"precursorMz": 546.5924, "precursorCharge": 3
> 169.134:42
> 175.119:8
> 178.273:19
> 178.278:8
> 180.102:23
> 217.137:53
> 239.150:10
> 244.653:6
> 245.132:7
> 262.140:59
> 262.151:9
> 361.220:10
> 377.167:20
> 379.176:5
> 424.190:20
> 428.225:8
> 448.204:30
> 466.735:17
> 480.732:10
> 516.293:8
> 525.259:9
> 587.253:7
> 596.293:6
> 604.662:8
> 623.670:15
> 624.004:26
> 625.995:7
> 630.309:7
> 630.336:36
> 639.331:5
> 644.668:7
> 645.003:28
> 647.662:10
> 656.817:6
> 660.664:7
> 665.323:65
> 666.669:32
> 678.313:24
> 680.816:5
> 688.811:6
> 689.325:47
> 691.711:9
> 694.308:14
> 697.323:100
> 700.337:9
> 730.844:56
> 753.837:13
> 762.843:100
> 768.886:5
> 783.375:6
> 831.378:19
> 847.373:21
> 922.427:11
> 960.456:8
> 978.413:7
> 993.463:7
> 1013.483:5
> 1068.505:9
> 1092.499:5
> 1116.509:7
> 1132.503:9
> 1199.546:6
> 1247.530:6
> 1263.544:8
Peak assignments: 262.140 is y2 | 377.167 is y3 | 448.204 is y4 | 678.313 is y6 | 689.325 is y12++ | 762.843 is y13++ | 847.373 is b7 | 424.190 is b7++ | 960.456 is b8 | 480.732 is b8++ | 680.816 is y12-NH3++ | 730.844 is y13-CH4SO++ | 753.837 is y13-H2O++ | 783.375 is b7-CH4SO | 525.259 is precursor-CH4SO+++
First choice: IM(ox)SDRNNLMVADDK
Conf.: 75%
Other candidates: IMSDRNNLM(ox)VADDK (confidence 25%)
Species: Saccharomyces cerevisiae

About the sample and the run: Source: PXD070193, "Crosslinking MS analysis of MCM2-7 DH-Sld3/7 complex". This sample is of Saccharomyces cerevisiae origin. Recorded for this sample: run type: fraction series; material: purified MCM2-7 double hexamer-Sld3/Sld7 protein complex; treatment: BS3 crosslinking; dose: 5 mM BS3; extract: tryptic peptides, size exclusion enriched crosslinked peptides; fraction: SEC fraction 10. Proteolysis: trypsin. Acquired on Orbitrap Fusion Lumos.